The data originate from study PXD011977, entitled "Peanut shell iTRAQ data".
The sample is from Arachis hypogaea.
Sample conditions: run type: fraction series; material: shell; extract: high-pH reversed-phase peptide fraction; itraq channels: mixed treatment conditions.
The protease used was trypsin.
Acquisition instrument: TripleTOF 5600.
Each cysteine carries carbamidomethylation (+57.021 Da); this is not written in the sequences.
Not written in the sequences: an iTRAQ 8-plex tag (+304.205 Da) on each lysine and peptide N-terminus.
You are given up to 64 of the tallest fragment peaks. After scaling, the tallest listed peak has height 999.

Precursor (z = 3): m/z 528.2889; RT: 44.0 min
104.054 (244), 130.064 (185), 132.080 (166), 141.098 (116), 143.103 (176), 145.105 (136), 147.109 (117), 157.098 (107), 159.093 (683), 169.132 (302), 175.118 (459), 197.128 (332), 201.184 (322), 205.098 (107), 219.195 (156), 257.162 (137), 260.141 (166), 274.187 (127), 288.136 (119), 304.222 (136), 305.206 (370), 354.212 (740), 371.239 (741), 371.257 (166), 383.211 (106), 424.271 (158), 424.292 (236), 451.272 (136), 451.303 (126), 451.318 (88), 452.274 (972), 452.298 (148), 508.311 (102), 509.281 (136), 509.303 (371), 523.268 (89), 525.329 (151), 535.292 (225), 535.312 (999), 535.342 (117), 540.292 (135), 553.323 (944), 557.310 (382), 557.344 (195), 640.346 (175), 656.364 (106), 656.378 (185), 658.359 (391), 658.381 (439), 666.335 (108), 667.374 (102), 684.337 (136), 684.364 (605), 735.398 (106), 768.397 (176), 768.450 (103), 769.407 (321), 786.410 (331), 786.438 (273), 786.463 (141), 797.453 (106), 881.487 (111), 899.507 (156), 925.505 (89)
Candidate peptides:
* FTMLQTWPVR (99%)
Formula: C67[13C]7H115N18[15N]O17S | Calculated mass: 1581.8644 Da | Precursor mass error: -12.3 ppm | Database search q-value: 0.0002 | Precursor neutral mass: 1581.845 Da
Peaks accounted for:
- Imm-M, 104.054
- Imm-W, 159.093
- int PV-28, 169.132
- y1, 175.118
- int PV, 197.128
- y2-17, 257.162
- int TW-28, 260.141
- y2, 274.187
- int TW, 288.136
- whole tag, 305.206
- y3-17, 354.212
- y3, 371.239
- int WPV, 383.211
- a1, 424.292
- b1, 452.274
- a2, 525.329
- b2-18, 535.312
- y4-17, 540.292
- b2, 553.323
- y4, 557.310
- y5-18, 640.346
- a3, 656.378
- y5, 658.359
- b3, 684.364
- y6-18, 768.397
- y6-17, 769.407
- y6, 786.438
- b4, 797.453
- y7-18, 881.487
- y7, 899.507
- b5, 925.505